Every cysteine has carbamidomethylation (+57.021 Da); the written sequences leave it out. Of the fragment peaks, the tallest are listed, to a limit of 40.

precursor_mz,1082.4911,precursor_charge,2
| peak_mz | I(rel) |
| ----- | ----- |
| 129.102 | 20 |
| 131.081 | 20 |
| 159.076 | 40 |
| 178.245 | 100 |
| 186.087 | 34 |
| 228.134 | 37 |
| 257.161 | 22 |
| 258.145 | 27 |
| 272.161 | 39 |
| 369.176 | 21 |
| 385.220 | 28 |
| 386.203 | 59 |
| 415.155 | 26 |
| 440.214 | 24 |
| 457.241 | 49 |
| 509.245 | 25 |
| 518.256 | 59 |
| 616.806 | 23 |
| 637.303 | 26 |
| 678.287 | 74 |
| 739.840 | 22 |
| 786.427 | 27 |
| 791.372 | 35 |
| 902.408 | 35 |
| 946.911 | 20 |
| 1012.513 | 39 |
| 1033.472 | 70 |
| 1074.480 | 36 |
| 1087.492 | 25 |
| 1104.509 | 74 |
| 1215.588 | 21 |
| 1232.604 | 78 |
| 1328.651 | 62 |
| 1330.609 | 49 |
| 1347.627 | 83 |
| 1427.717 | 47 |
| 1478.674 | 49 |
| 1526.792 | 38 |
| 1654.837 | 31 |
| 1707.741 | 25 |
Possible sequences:
1. SALNANDMN[+0.9840]KANQLCDQQK (secure, 99%)
Modifications: deamidation on N9
Molecular formula: C85H142N28O34S2
Matched intensity: 73%
Bonds covered: 12 of 18
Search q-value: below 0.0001
Observed mass: 2162.968 Da
Residues whose order the peaks leave open: S1-A2, N6-D7, N12-Q13, D16-K19
Annotated peaks:
m/z 129.102: y1-H2O
m/z 131.081: a2
m/z 159.076: b2
m/z 186.087: internal-NA
m/z 228.134: internal-LN
m/z 257.161: y2-H2O
m/z 258.145: y2-NH3
m/z 272.161: b3
m/z 369.176: b4-NH3
m/z 385.220: y3-H2O
m/z 386.203: b4
m/z 415.155: internal-NAND
m/z 440.214: b5-NH3
m/z 457.241: b5
m/z 518.256: y4
m/z 616.806: y10++
m/z 678.287: y5
m/z 739.840: y12++
m/z 791.372: y6
m/z 902.408: y7-NH3
m/z 946.911: y16++
m/z 1033.472: y8
m/z 1087.492: y9-NH3
m/z 1104.509: y9
m/z 1215.588: y10-NH3
m/z 1232.604: y10
m/z 1330.609: y11-NH3
m/z 1347.627: y11
m/z 1478.674: y12
m/z 1707.741: y14

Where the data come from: The material is from Prevotella intermedia ATCC 25611 = DSM 20706. enzyme=trypsin. Instrument | Orbitrap Fusion Lumos.